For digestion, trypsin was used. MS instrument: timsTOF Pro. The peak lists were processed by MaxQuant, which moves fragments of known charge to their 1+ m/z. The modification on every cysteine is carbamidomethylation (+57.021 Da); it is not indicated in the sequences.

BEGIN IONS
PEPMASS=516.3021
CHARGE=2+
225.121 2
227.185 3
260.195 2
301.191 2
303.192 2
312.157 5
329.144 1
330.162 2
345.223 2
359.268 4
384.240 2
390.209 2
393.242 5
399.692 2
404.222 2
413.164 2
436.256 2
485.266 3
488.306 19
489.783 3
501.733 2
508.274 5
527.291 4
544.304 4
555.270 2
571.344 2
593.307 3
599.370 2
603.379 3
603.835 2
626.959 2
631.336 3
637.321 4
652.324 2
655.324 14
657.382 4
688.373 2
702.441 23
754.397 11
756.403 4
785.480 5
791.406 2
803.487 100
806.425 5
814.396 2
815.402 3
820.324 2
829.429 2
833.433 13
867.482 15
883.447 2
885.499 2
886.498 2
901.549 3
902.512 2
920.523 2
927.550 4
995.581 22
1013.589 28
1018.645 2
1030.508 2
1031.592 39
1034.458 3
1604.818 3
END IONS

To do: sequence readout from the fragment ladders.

Precursor m/z 516.3021, charge 2+, neutral mass 1030.590 Da.

y series | from C-terminus | start H2O + H+ (19.018):
y2 260.195: +241.177 = a mass that would fit K + L/I
y3 359.268: +99.073 = V
y4 488.306: +129.038 = E
y ion 702.441: +214.135 = a mass that would fit L/I + T
y ion 803.487: +101.046 = T
From: last y ion; to: whole peptide (MH+); difference: 228.11 = a mass that would fit D + L/I, or E + V, or M + P

b series, read from the N-terminus, starting from a proton (1.007):
b ion 330.162: +329.155 = a stretch that the mass alone does not identify
b ion 544.304: +214.142 = a mass that would fit L/I + T
b ion 885.499: +341.195 = a stretch that the mass alone does not identify
Beyond the last b ion, up to the whole peptide (MH+, less water): 128.09 = K

Joining the ladders at b 885.499 and y 260.195: 113.09 = L/I

These singly charged ions give only part of the sequence: [gap 228.11]T[gap 214.142]EVLK. Each L may be isoleucine.

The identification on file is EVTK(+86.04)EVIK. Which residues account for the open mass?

228.11 = EV (calculated 228.111)
214.142 = K(+86.04) (calculated 214.132)
Peptide mass: 1030.591 Da (calculated).

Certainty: very likely
Peak labels:
y2: 260.195
y3: 359.268
y4: 488.306
y5: 702.441
y6: 803.487
b3: 330.162
b4: 544.304
b7: 885.499
y6-18: 785.480
y6-18(2+): 393.242
b3-18: 312.157
b5-18: 655.324
b6-18: 754.397
b7-18: 867.482
precursor: 1031.592
b7+i: 886.498